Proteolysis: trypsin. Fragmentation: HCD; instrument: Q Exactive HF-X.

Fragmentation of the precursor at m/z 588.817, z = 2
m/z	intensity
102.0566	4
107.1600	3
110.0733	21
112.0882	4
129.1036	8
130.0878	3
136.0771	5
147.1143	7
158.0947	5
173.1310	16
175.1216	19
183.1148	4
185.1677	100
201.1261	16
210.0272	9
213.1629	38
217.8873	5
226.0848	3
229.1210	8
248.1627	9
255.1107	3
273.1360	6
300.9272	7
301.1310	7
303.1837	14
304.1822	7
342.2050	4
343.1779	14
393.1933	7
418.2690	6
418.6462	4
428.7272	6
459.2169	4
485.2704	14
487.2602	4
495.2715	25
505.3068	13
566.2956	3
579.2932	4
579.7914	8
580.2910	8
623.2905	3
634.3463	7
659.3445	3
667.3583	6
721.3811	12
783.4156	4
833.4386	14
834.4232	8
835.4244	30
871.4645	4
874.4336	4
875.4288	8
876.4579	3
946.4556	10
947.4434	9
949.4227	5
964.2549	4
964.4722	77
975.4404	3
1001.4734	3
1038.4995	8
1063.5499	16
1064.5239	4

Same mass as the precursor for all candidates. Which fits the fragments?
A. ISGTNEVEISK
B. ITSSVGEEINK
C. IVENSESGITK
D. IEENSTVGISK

C

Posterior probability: 0.99
Peak assignments: y1 = 147.1143, y2 = 248.1627, y4 = 418.2690, y5 = 505.3068, y6 = 634.3463, y7 = 721.3811, y8 = 835.4244, y9 = 964.4722, y10 = 1063.5499, b2 = 213.1629, b3 = 342.2050, y1-H2O = 129.1036, y1-NH3 = 130.0878, y9-H2O = 946.4556, y9-NH3 = 947.4434, a2 = 185.1677, internal VE-CO = 201.1261, internal VE = 229.1210, immonium E = 102.0566